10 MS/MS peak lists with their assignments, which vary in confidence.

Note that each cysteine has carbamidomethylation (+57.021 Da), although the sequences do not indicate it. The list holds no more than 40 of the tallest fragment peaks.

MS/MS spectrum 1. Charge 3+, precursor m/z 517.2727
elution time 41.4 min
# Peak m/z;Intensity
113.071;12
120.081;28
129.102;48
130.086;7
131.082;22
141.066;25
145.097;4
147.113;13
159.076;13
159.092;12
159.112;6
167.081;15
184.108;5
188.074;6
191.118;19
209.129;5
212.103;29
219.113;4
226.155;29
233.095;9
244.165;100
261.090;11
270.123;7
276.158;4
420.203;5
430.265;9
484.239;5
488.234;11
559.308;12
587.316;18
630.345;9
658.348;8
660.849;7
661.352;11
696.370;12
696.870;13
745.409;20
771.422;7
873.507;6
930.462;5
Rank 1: GTAFGGWKSVESVPK
Chance of being right: 99%
Could also be: -
Modified residues: none
Elemental formula: C71H108N18O21
Calculated monoisotopic mass: 1548.7936 Da
Fragment matches: y_2 (244.165), y_1-H2O (129.102), b_3-H2O (212.103), y_2-H2O (226.155), immonium F (120.081), b_2-H2O (141.066), a_2 (131.082), y_7 (745.409), int AF-CO (191.118), y_11++ (587.316), b_2 (159.076), y_13++ 13C (696.870), y_1 (147.113), y_13++ (696.370), immonium W (159.092), y_5 (559.308), y_12++ 13C (661.352), y_4 (430.265), y_12++ (660.849), y_1-NH3 (130.086), y_8 (873.507), int AF (219.113)

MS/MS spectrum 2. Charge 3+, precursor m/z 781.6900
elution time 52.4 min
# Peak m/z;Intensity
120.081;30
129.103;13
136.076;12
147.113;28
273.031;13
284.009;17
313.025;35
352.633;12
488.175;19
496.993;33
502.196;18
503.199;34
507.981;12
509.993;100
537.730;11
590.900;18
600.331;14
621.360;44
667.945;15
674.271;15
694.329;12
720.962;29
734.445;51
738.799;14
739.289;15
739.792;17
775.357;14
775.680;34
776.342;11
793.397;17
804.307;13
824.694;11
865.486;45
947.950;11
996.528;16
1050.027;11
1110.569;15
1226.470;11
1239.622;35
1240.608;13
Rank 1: MN(+0.98)GHHQQNGVENMMLFEVVK
Chance of being right: 45%
Could also be: MNGHHQQN(+0.98)GVENMMLFEVVK (prob. 30%); MNGHHQ(+0.98)QNGVENMMLFEVVK (prob. 5%); MNGHHQQ(+0.98)NGVENMMLFEVVK (prob. 5%)
The site of the modification is ambiguous.
Fragment matches (best match): y_6 (734.445), y_7 (865.486), y_5 (621.360), y_10 (1239.622), b_9++ (503.199), immonium F (120.081), y_1 (147.113), b_13++ (739.792), y_8 (996.528), y_9 (1110.569), y_1-H2O (129.103)

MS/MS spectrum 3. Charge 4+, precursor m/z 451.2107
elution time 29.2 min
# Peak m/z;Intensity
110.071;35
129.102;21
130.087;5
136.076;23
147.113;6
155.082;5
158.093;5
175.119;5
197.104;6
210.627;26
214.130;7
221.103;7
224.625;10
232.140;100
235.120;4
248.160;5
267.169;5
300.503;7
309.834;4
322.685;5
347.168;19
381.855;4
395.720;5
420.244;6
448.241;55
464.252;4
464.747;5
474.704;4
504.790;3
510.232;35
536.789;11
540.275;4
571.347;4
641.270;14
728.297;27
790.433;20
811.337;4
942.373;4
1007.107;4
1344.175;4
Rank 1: GRPHLTQHM(+15.99)SMYDGR
Chance of being right: 99%
Could also be: -
Modified residues: oxidation on M9
Elemental formula: C74H116N26O23S2
Calculated monoisotopic mass: 1800.8148 Da
Fragment matches: y_2 (232.140), b_4 (448.241), y_4 (510.232), immonium H (110.071), y_6 (728.297), immonium Y (136.076), b_7 (790.433), y_3 (347.168), y_5 (641.270), b_4++ (224.625), b_2 (214.130), b_2-NH3 (197.104), a_4 (420.244), y_1-NH3 (158.093), y_1 (175.119), b_7++ (395.720), b_6-H2O++ (322.685), y_7-CH4SO (811.337), b_8+++ (309.834), int PH (235.120), b_8++ (464.252)

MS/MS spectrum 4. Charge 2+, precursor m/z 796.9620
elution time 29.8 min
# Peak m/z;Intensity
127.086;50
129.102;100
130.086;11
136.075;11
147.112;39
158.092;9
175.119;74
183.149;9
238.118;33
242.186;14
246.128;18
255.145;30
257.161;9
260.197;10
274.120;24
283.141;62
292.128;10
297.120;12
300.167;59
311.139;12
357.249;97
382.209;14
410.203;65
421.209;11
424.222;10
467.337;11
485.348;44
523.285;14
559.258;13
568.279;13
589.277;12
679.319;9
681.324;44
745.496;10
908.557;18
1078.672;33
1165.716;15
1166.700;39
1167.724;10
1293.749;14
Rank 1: (+43.01)-GAKQSGLYFIKPLK
Chance of being right: 99%
Could also be: -
Modified residues: carbamylation on the N-terminus
Elemental formula: C75H121N19O19
Calculated monoisotopic mass: 1591.9086 Da
Fragment matches: y_1-H2O (129.102), y_3 (357.249), b_3-NH3 (283.141), b_3 (300.167), y_4 (485.348), y_1 (147.112), y_9 (1078.672), y_7 (908.557), y_10 (1165.716), y_2-H2O (242.186), y_11 (1293.749), immonium Y (136.075), int SGLY (421.209), y_4-H2O (467.337), y_1-NH3 (130.086), int LYF (424.222), y_6 (745.496), y_2 (260.197)

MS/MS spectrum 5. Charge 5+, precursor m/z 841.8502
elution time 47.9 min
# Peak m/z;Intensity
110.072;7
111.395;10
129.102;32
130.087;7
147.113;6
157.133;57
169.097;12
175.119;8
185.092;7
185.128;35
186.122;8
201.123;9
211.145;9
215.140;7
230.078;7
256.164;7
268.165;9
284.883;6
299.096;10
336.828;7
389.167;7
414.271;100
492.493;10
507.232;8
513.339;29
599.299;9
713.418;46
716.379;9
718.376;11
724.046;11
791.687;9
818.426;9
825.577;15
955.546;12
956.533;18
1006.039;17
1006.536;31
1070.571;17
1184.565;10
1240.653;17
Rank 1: ALAENSGVKANEVISKLYAVHQEGNKNVGLDIEAEVPAVK with an M+1 precursor
Chance of being right: 80%
Could also be: -
Fragment matches: y_4 (414.271), a_2 (157.133), y_7 (713.418), b_2 (185.128), y_1-H2O (129.102), y_5 (513.339), y_10 (1070.571), y_23++ (1240.653), y_9 (955.546), int PA (169.097), int VPA (268.165), int IS (201.123), y_20+++ (716.379), immonium H (110.072), b_3 (256.164), y_1-NH3 (130.087), y_1 (147.113)

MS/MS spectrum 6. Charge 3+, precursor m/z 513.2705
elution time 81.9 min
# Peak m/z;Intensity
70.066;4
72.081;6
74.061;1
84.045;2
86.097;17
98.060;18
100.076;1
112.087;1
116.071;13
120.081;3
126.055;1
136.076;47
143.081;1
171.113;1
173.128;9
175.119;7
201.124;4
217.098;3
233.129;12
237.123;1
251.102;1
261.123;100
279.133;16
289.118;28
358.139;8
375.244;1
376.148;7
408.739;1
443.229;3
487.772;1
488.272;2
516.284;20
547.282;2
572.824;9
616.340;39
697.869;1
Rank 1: (+42.01)-TYSLGSALRPSTSR
Chance of being right: 99%
Could also be: -
Modified residues: acetylation on the N-terminus
Elemental formula: C65H108N20O23
Calculated monoisotopic mass: 1536.7896 Da
Fragment matches: immonium Y (136.076), y_12++ (616.340), b_2-H2O (289.118), y_10++ (516.284), immonium L/I (86.097), a_2 (279.133), a_1 (116.071), int SL-CO (173.128), y_11++ (572.824), b_3-H2O (376.148), y_1 (175.119), int SL (201.124), immonium P (70.066), y_5 (547.282), y_9++ 13C (488.272), y_9++ (487.772), immonium R-NH3 (112.087), int YS (251.102), int LG (171.113), y_7++ (408.739), immonium T (74.061), y_13++ (697.869)

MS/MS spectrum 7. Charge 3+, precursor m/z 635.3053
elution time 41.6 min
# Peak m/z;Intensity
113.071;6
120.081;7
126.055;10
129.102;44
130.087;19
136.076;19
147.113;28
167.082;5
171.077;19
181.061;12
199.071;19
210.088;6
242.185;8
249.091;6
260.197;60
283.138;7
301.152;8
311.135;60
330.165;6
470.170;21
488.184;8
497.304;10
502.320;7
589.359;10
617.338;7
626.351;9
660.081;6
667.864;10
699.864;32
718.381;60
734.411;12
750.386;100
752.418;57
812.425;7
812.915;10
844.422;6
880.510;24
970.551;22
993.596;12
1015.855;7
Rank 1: ESGMTM(+15.99)EELKYSLELK
Chance of being right: 99%
Could also be: -
Modified residues: oxidation on M6
Elemental formula: C81H134N18O30S2
Calculated monoisotopic mass: 1902.8955 Da
Fragment matches: y_12++ (750.386), y_2 (260.197), y_6 (752.418), y_1-H2O (129.102), y_11++ (699.864), y_1 (147.113), y_7 (880.510), b_2-H2O (199.071), immonium Y (136.076), y_1-NH3 (130.087), y_6-H2O (734.411), y_8 (993.596), y_11-CH4SO++ (667.864), y_5 (589.359), y_8++ (497.304), y_10++ (626.351), b_5-H2O (488.184), y_2-H2O (242.185), y_10-H2O++ (617.338), y_4 (502.320), y_14++ (844.422), int TM(+15.99) (249.091), int SLE (330.165)

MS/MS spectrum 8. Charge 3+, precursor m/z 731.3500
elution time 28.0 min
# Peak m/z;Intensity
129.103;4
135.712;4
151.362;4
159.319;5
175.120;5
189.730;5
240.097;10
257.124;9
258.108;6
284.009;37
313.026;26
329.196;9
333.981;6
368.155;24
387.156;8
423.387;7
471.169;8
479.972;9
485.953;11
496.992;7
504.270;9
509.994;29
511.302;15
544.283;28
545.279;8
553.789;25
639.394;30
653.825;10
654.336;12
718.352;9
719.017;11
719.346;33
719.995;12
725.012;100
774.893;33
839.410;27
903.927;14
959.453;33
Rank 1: QQQEELEAEHGTGDKPAAPR with an M+1 precursor
Chance of being right: 80%
Could also be: Q(+0.98)QQEELEAEHGTGDKPAAPR (prob. 10%)
Fragment matches (best match): precursor-H2O+++ (725.012), y_18-NH3++ (959.453), y_15++ (774.893), y_6 (639.394), y_16++ (839.410), y_11++ (553.789), b_3-NH3 (368.155), y_5 (511.302), y_17++ (903.927), y_13++ (653.825), b_2-NH3 (240.097), y_14++ (718.352), b_2 (257.124), y_11-NH3++ (545.279), int QE (258.108), y_1 (175.120)

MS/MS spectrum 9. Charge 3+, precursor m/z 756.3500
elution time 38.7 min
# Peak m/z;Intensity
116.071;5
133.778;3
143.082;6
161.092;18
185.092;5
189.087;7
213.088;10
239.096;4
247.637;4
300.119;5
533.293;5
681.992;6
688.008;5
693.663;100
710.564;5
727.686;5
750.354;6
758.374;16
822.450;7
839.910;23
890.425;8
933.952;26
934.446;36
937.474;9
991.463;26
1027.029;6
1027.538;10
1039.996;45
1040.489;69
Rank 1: STPDSTYSESFKDAATEKFR
Chance of being right: 90%
Could also be: -
Modified residues: none
Elemental formula: C98H147N25O37
Calculated monoisotopic mass: 2266.0390 Da
Fragment matches: y_18+++ (693.663), y_18++ 13C (1040.489), y_18++ (1039.996), y_16++ 13C (934.446), y_16++ (933.952), y_17++ (991.463), y_14++ (839.910), a_2 (161.092), y_13++ (758.374), int PD (213.088), y_8 (937.474), y_15++ (890.425), y_7 (822.450), b_2 (189.087), int AA (143.082), precursor-H2O+++ (750.354), int PDS (300.119), y_9++ (533.293), int PD-CO (185.092)

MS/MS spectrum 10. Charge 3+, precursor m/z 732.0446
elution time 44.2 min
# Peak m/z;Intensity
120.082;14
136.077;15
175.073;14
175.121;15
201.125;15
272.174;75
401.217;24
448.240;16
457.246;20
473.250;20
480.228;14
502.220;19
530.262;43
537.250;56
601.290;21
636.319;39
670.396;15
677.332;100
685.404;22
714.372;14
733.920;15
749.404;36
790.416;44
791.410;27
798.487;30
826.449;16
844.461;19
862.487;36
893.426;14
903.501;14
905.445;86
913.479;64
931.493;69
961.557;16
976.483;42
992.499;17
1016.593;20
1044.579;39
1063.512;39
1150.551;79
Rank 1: LERLSASSSISSADLFEEPR
Chance of being right: 99%
Could also be: -
Modified residues: none
Elemental formula: C93H152N26O35
Calculated monoisotopic mass: 2193.0913 Da
Fragment matches: y_5 (677.332), y_7 (905.445), y_10 (1150.551), y_2 (272.174), b_9 (931.493), b_9-H2O (913.479), y_6 (790.416), y_4 (530.262), y_8 (976.483), y_9 (1063.512), b_10 (1044.579), y_3 (401.217), b_9-H2O++ (457.246), b_8 (844.461), b_8-H2O (826.449), y_1 (175.121), b_6 (670.396), int LS (201.125), int SS (175.073), a_9 (903.501), immonium F (120.082), y_8-NH3++ (480.228)

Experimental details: Species sampled: Homo sapiens. The protease here was trypsin. Fragmented by HCD.